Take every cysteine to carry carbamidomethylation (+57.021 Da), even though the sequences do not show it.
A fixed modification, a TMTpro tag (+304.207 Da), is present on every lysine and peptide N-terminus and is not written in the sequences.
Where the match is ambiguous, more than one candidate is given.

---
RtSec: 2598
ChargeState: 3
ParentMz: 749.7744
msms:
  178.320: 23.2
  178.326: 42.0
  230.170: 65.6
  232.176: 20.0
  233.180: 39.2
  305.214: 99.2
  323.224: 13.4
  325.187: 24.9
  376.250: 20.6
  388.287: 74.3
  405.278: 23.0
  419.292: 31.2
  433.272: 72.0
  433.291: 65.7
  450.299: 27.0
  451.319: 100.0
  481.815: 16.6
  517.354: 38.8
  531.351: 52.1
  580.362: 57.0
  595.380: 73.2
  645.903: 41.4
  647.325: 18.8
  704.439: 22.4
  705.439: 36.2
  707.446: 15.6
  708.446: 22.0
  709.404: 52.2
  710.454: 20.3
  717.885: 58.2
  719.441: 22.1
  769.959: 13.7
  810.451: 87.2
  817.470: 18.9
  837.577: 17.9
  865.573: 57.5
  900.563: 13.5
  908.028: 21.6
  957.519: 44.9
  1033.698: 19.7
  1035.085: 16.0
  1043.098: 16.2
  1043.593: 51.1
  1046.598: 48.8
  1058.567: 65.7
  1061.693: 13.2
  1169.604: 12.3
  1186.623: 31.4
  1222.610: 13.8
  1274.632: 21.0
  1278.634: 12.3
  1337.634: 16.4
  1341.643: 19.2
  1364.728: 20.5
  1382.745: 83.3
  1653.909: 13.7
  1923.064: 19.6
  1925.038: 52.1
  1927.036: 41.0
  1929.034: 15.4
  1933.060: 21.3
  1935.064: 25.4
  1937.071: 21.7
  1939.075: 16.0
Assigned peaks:
305.21 → whole tag
325.19 → int(PVQ)
405.28 → a1
433.27 → b1
433.29 → b2 2+
451.32 → y1
481.82 → b3 2+
531.35 → b4 2+
580.36 → y2
595.38 → b5 2+
645.90 → b6 2+
709.40 → y3
719.44 → b7 2+
769.96 → b8 2+
810.45 → y4
837.58 → a2
865.57 → b2
908.03 → y10 2+
957.52 → y5
1033.70 → a4
1058.57 → y6
1061.69 → b4
1169.60 → y7-NH3
1186.62 → y7
1364.73 → y9-H2O
1382.75 → y9
Likeliest peptide: QKPVQTFTEEK, 99%
Modifications: only the fixed ones | Explained intensity: 53% | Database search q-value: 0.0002 | Species: Homo sapiens | Observed mass: 2246.301 Da

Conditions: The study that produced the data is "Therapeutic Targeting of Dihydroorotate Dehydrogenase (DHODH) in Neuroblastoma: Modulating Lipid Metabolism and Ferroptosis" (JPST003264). Source organism: Homo sapiens. Conditions of this sample: strain: SK-N-BE(2)C; material: cells; medium: DMEM with 10% fetal bovine serum; mixed conditions: Regorafenib vs DMSO vehicle, DHODH shRNA knockdown vs LacZ control; fraction: fraction 7. Enzyme used for proteolysis: trypsin. Acquisition: HCD on Orbitrap Fusion Lumos.